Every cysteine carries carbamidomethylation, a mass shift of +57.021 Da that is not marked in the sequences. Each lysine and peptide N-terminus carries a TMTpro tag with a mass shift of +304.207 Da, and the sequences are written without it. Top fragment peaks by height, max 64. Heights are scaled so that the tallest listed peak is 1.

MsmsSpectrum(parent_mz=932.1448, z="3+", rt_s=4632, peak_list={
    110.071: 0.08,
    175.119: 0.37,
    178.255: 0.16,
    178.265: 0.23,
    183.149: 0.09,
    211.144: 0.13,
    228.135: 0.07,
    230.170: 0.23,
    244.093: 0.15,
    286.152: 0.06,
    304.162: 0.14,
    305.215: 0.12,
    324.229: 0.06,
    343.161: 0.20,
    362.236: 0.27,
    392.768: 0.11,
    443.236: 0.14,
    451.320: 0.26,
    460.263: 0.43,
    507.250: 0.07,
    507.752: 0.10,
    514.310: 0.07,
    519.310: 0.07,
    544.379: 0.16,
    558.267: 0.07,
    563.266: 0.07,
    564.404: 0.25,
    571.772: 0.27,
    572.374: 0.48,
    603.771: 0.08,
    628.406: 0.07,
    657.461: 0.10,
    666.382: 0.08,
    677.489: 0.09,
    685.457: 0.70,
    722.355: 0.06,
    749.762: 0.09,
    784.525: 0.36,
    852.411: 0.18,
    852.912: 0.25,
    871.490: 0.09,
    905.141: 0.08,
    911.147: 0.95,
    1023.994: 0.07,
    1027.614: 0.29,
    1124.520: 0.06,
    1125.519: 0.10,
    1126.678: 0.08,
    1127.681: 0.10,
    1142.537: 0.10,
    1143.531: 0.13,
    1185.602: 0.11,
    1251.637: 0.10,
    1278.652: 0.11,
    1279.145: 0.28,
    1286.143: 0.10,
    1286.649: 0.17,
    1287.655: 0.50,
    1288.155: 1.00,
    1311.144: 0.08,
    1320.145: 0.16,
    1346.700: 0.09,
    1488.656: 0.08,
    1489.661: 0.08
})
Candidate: GPLLVQDVVFTDEM[+15.9949]AHFDRER
Confidence: very strong
Modifications: oxidation on M14
Cleavages seen: 11 of 20
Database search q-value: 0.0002
Peak identities: b4 at 685.457, b3 at 572.374, y3 at 460.263, y1 at 175.119, b5 at 784.525, b7 at 1027.614, y9-CH4SO 2+ at 571.772, b1 at 362.236, int(VQD) at 343.161, a3 at 544.379, y3-NH3 at 443.236, y2 at 304.162, y9-CH4SO 13C at 1143.531, cleaved tag at 305.215, y9-CH4SO at 1142.537, a4 at 657.461, b8 13C at 1127.681, H immonium at 110.071, int(PLLVQD) at 666.382, y9 2+ at 603.771, b8 at 1126.678, y4-NH3 at 558.267, y5 at 722.355, int(PLL) at 324.229, y2-H2O at 286.152

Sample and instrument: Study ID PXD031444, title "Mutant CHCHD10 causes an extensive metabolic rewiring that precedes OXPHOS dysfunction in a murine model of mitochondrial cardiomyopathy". The sample was obtained from Mus musculus. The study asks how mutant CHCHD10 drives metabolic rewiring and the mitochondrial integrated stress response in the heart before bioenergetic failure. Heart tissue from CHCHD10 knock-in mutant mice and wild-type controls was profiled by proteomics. Sample details: material: heart. The peptides come from proteins digested with trypsin. Instrument: Orbitrap Fusion Lumos, HCD.